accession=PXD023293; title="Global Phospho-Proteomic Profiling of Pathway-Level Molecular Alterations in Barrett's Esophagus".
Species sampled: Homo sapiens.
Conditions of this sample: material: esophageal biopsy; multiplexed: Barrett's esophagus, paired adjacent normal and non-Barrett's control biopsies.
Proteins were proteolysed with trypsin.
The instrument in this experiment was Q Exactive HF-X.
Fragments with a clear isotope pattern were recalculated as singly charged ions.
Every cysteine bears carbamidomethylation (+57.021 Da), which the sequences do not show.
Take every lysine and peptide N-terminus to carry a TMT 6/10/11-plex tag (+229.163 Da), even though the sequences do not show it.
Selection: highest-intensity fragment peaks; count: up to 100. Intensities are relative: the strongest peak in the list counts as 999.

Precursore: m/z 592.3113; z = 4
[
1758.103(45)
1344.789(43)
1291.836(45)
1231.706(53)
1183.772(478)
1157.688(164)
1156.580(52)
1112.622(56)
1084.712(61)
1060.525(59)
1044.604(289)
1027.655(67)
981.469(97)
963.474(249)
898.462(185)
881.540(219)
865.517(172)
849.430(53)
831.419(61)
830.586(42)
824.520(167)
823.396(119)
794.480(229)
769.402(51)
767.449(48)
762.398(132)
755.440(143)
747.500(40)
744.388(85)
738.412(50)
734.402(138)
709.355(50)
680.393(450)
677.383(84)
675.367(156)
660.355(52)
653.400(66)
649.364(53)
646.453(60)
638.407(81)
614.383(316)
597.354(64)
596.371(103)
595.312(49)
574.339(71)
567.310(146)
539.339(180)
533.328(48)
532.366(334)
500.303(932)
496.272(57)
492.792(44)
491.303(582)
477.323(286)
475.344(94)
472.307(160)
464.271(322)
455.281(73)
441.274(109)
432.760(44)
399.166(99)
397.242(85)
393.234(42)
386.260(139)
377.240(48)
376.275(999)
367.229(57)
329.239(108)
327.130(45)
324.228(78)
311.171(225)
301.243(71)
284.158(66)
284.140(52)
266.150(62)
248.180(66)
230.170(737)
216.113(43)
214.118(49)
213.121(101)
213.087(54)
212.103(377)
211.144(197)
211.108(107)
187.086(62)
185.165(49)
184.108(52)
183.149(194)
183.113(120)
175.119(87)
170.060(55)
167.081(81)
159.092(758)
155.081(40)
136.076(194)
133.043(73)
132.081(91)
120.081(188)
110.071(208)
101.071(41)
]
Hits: {"FSPNSSNPIIVSCGWDK": "almost certain"}
Modifications: only the fixed ones; Error: +0.8 ppm; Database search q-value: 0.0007; Protein: Small ribosomal subunit protein RACK1 (RACK1, P63244); Stretches of unproven order: P3-N4, I9-V11, S12-C13
Ion assignments:
m/z 376.28: y(1)
m/z 159.09: imm W
m/z 230.17: cleaved tag
m/z 491.30: y(2)
m/z 464.27: b(2)
m/z 963.47: b(7)
m/z 120.08: imm F
m/z 675.37: b(4)
m/z 734.40: y(4)
m/z 762.40: b(5)
m/z 981.47: y(6)
m/z 744.39: b(5)-H2O
m/z 677.38: y(3)
m/z 324.23: internal PII
m/z 133.04: imm C(cam)
m/z 831.42: b(6)-H2O
m/z 1060.53: b(8)
m/z 849.43: b(6)
m/z 660.36: y(3)-NH3
m/z 1156.58: b(9)-NH3
m/z 533.33: a(3)
m/z 377.24: b(1)